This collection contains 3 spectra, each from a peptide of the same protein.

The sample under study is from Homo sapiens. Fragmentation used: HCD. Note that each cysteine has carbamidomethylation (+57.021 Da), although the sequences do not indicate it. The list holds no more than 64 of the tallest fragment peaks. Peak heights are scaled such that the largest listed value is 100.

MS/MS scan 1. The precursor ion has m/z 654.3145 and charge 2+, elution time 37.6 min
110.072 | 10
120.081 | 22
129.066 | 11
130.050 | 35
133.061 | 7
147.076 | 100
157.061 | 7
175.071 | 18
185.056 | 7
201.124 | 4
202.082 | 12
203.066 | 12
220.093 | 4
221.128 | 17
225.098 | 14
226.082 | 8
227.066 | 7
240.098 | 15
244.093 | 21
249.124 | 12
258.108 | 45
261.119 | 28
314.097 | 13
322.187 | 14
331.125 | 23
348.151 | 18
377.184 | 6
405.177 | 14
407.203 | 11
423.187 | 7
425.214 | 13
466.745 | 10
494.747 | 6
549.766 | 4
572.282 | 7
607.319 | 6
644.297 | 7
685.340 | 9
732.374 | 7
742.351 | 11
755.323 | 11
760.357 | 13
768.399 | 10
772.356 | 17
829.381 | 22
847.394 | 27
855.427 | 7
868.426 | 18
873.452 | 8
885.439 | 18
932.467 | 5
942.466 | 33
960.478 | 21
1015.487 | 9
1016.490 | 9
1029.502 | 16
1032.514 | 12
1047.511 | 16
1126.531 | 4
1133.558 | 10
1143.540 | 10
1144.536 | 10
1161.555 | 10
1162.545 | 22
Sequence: SSTFLSHSISNQ - high, 99%
Labelled peaks:
110.072 | 10 = imm. H
120.081 | 22 = imm. F
129.066 | 11 = y1-H2O
130.050 | 35 = y1-NH3
133.061 | 7 = ?
147.076 | 100 = y1
157.061 | 7 = b2-H2O
175.071 | 18 = b2
185.056 | 7 = ?
201.124 | 4 = internal-LS
202.082 | 12 = internal-SN
203.066 | 12 = ?
220.093 | 4 = ?
221.128 | 17 = internal-TF-CO
225.098 | 14 = internal-SH
226.082 | 8 = ?
227.066 | 7 = ?
240.098 | 15 = ?
244.093 | 21 = y2-NH3
249.124 | 12 = internal-TF
258.108 | 45 = b3-H2O
261.119 | 28 = y2
314.097 | 13 = ?
322.187 | 14 = ?
331.125 | 23 = y3-NH3
348.151 | 18 = y3
377.184 | 6 = ?
405.177 | 14 = b4-H2O
407.203 | 11 = ?
423.187 | 7 = b4
425.214 | 13 = internal-LSHS
466.745 | 10 = ?
494.747 | 6 = ?
549.766 | 4 = ?
572.282 | 7 = ?
607.319 | 6 = ?
644.297 | 7 = ?
685.340 | 9 = ?
732.374 | 7 = ?
742.351 | 11 = b7-H2O
755.323 | 11 = ?
760.357 | 13 = b7
768.399 | 10 = ?
772.356 | 17 = y7
829.381 | 22 = b8-H2O
847.394 | 27 = b8
855.427 | 7 = ?
868.426 | 18 = ?
873.452 | 8 = ?
885.439 | 18 = y8
932.467 | 5 = ?
942.466 | 33 = b9-H2O
960.478 | 21 = b9
1015.487 | 9 = y9-NH3
1016.490 | 9 = y9-NH3 13C
1029.502 | 16 = b10-H2O
1032.514 | 12 = y9
1047.511 | 16 = b10
1126.531 | 4 = ?
1133.558 | 10 = y10
1143.540 | 10 = b11-H2O
1144.536 | 10 = b11-NH3
1161.555 | 10 = b11
1162.545 | 22 = ?

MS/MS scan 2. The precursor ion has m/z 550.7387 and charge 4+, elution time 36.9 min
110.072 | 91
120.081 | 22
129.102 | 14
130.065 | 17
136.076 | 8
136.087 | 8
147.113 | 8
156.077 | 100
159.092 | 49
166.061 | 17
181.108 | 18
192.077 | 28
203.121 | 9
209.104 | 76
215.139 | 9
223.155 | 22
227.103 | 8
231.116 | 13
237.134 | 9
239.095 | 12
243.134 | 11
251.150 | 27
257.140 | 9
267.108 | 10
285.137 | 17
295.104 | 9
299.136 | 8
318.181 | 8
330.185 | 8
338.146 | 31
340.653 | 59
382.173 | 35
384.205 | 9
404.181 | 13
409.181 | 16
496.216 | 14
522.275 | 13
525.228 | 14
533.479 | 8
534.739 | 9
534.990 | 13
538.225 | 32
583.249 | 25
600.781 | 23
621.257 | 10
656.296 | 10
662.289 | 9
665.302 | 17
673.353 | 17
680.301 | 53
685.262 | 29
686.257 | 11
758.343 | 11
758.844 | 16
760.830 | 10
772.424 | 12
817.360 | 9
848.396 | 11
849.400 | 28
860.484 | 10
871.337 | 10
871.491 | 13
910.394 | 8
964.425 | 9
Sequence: AHEAEM[Oxidation]WEVHFHPSNPEH - high, 99%
Labelled peaks:
110.072 | 91 = imm. H
120.081 | 22 = imm. F
129.102 | 14 = ?
130.065 | 17 = ?
136.076 | 8 = ?
136.087 | 8 = ?
147.113 | 8 = ?
156.077 | 100 = y1
159.092 | 49 = imm. W
166.061 | 17 = ?
181.108 | 18 = a2
192.077 | 28 = ?
203.121 | 9 = ?
209.104 | 76 = b2
215.139 | 9 = ?
223.155 | 22 = ?
227.103 | 8 = internal-PE
231.116 | 13 = ?
237.134 | 9 = internal-VH
239.095 | 12 = ?
243.134 | 11 = ?
251.150 | 27 = ?
257.140 | 9 = internal-HF-CO
267.108 | 10 = y2-H2O
285.137 | 17 = internal-HF
295.104 | 9 = ?
299.136 | 8 = internal-PSN
318.181 | 8 = ?
330.185 | 8 = ?
338.146 | 31 = b3
340.653 | 59 = y6^2+
382.173 | 35 = y3
384.205 | 9 = internal-VHF
404.181 | 13 = ?
409.181 | 16 = b4
496.216 | 14 = y4
522.275 | 13 = ?
525.228 | 14 = internal-PSNPE
533.479 | 8 = ?
534.739 | 9 = p-CH4SO^4+
534.990 | 13 = p-CH4SO^4+ 13C
538.225 | 32 = b5
583.249 | 25 = y5
600.781 | 23 = y10^2+
621.257 | 10 = ?
656.296 | 10 = y11-H2O^2+
662.289 | 9 = y6-H2O
665.302 | 17 = y11^2+
673.353 | 17 = ?
680.301 | 53 = y6
685.262 | 29 = b6
686.257 | 11 = ?
758.343 | 11 = y12^2+
758.844 | 16 = y12^2+ 13C
760.830 | 10 = b12^2+
772.424 | 12 = ?
817.360 | 9 = y7
848.396 | 11 = ?
849.400 | 28 = ?
860.484 | 10 = ?
871.337 | 10 = b7
871.491 | 13 = ?
910.394 | 8 = ?
964.425 | 9 = y8

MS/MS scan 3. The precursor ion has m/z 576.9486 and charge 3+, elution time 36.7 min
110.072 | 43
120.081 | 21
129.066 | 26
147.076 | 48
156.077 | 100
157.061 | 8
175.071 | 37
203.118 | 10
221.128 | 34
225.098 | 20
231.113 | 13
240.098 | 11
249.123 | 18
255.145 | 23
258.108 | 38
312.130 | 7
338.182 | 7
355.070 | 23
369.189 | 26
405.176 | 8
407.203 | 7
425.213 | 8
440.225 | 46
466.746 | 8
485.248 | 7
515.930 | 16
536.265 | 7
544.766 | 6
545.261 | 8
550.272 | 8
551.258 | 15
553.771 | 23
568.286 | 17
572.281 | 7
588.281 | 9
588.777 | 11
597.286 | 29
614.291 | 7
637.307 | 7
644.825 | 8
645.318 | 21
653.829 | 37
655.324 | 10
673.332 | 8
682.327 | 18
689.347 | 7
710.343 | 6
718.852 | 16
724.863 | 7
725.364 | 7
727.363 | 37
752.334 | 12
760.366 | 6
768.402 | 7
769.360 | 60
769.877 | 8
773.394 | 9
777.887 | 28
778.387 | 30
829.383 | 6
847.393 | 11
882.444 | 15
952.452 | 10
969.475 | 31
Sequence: SSTFLSHSISNQANVH - high, 99%
Labelled peaks:
110.072 | 43 = imm. H
120.081 | 21 = imm. F
129.066 | 26 = ?
147.076 | 48 = a2
156.077 | 100 = y1
157.061 | 8 = b2-H2O
175.071 | 37 = b2
203.118 | 10 = ?
221.128 | 34 = internal-TF-CO
225.098 | 20 = internal-SH
231.113 | 13 = internal-TF-H2O
240.098 | 11 = ?
249.123 | 18 = internal-TF
255.145 | 23 = y2
258.108 | 38 = b3-H2O
312.130 | 7 = internal-SHS
338.182 | 7 = internal-LSH
355.070 | 23 = ?
369.189 | 26 = y3
405.176 | 8 = b4-H2O
407.203 | 7 = ?
425.213 | 8 = internal-LSHS
440.225 | 46 = y4
466.746 | 8 = ?
485.248 | 7 = y13^3+
515.930 | 16 = ?
536.265 | 7 = ?
544.766 | 6 = y10-H2O^2+
545.261 | 8 = y10-NH3^2+
550.272 | 8 = ?
551.258 | 15 = y5-NH3
553.771 | 23 = y10^2+
568.286 | 17 = y5
572.281 | 7 = b11-H2O^2+
588.281 | 9 = y11-H2O^2+
588.777 | 11 = y11-NH3^2+
597.286 | 29 = y11^2+
614.291 | 7 = ?
637.307 | 7 = ?
644.825 | 8 = y12-H2O^2+
645.318 | 21 = ?
653.829 | 37 = y12^2+
655.324 | 10 = ?
673.332 | 8 = ?
682.327 | 18 = y6
689.347 | 7 = ?
710.343 | 6 = ?
718.852 | 16 = y13-NH3^2+
724.863 | 7 = ?
725.364 | 7 = ?
727.363 | 37 = y13^2+
752.334 | 12 = y7-NH3
760.366 | 6 = b7
768.402 | 7 = ?
769.360 | 60 = y7
769.877 | 8 = ?
773.394 | 9 = ?
777.887 | 28 = y14^2+
778.387 | 30 = b15-H2O^2+
829.383 | 6 = b8-H2O
847.393 | 11 = b8
882.444 | 15 = y8
952.452 | 10 = y9-NH3
969.475 | 31 = y9

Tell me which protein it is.
Nucleoporin Nup43 (NUP43, Q8NFH3).

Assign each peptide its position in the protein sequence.
AHEAEMWEVHFHPSNPEH (259-276), SSTFLSHSISNQ (308-319), SSTFLSHSISNQANVH (308-323).

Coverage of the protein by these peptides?
9% of the sequence (34 out of 380 residues).